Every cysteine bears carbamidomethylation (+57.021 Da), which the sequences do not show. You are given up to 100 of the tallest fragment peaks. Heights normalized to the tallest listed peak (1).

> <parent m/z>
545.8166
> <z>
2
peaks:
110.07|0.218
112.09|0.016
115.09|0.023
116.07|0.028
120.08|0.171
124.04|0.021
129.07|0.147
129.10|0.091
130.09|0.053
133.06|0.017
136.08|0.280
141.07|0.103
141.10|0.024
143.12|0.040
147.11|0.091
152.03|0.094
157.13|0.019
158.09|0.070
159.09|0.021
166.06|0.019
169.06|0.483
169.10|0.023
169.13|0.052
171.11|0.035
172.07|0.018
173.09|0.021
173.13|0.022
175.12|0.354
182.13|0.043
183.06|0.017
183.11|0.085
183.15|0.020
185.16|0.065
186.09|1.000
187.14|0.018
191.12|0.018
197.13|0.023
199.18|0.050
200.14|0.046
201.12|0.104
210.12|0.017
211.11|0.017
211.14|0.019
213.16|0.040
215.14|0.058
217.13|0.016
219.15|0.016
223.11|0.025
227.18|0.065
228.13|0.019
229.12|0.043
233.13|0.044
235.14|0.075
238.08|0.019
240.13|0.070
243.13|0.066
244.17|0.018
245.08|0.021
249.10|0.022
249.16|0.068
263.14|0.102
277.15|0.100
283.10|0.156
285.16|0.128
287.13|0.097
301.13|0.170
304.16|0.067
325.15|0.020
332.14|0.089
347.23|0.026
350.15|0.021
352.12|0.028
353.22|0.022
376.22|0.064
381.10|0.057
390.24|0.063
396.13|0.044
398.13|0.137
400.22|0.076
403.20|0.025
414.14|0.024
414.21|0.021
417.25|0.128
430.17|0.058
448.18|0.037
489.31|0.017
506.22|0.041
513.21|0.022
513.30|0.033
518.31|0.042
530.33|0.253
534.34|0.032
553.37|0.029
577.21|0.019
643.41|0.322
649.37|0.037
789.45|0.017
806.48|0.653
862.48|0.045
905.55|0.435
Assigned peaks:
| m/z | ion |
|---|---|
| 112.09 | Imm-R-NH3 |
| 136.08 | Imm-Y |
| 158.09 | a2 |
| 169.06 | b2-NH3 |
| 175.12 | y1 |
| 186.09 | b2 |
| 199.18 | int. LL-CO |
| 200.14 | int. QV-CO |
| 215.14 | int. LE-CO |
| 227.18 | int. LL |
| 228.13 | int. QV |
| 235.14 | int. VY-CO |
| 243.13 | int. LE |
| 249.16 | int. YL-CO |
| 263.14 | int. VY |
| 277.15 | int. YL |
| 285.16 | b3 |
| 287.13 | y2-NH3 |
| 304.16 | y2 |
| 376.22 | int. VYL |
| 390.24 | int. YLL |
| 400.22 | y3-NH3 |
| 417.25 | y3 |
| 489.31 | int. VYLL |
| 513.30 | y4-NH3 |
| 530.33 | y4 |
| 643.41 | y5 |
| 789.45 | y6-NH3 |
| 806.48 | y6 |
| 905.55 | y7 |
Best match: GQVYLLLER (near certain, 99%)
Molecular formula: C50H83N13O14
Calculated monoisotopic mass: 1089.6182 Da
Intensity explained: 61%
Neutral mass: 1089.619 Da

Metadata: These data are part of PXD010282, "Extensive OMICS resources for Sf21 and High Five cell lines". The study covers Spodoptera frugiperda and Trichoplusia ni. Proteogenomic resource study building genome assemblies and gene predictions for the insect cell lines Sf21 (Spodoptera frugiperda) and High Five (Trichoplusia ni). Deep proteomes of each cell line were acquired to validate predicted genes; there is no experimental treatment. Conditions of this sample: strain: Sf21; material: cells; extract: tryptic peptides, high pH reversed-phase prefractionated; method: MaxQuant Andromeda peak list, HCD FTMS. The proteins had been digested by trypsin. Fragment m/z values are singly charged equivalents where a charge could be assigned, and as recorded otherwise.